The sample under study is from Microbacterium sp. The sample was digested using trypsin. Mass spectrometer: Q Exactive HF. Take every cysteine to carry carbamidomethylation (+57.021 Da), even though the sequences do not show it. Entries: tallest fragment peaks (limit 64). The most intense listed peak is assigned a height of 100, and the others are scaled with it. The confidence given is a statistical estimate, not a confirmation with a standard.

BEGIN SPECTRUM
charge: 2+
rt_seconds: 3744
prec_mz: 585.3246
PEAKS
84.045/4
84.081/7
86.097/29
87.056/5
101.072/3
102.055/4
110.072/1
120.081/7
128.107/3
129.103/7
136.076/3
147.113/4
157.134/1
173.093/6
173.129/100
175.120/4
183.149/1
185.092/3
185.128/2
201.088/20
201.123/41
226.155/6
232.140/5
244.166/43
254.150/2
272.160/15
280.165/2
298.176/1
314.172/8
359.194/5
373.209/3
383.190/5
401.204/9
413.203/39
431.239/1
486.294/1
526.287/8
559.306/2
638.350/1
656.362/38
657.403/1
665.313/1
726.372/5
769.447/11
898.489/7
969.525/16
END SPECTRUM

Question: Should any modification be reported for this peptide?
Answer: None.

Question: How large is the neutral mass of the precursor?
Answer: Multiplying (m/z − 1.00728) by 2 gives a neutral mass of 1168.635 Da.

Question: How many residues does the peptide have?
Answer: It contains 11 residues.

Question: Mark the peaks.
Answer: 147.11 [y1], 244.17 [y2], 359.19 [y3], 559.31 [y5], 656.36 [y6], 769.45 [y7], 898.49 [y8], 969.53 [y9], 201.12 [b2], 272.16 [b3], 401.20 [b4], 129.10 [y1-H2O], 226.16 [y2-H2O], 638.35 [y6-H2O], 254.15 [b3-H2O], 383.19 [b4-H2O], 173.13 [a2], 373.21 [a4], 157.13 [int(LA-CO)], 173.09 [int(AE-CO)], 185.09 [int(PS)], 185.13 [int(LA)], 201.09 [int(AE)], 280.17 [int(LPS-H2O)], 298.18 [int(LPS)], 314.17 [int(LAE)], 413.20 [int(PSLD)], 84.05 [E-H2O immonium], 84.08 [K-NH3 immonium], 86.10 [L/I immonium], 102.06 [E immonium]

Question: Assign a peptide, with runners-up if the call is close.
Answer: SLAELPSLDPK
Confidence: high, 99%
Lower-ranked matches: nothing close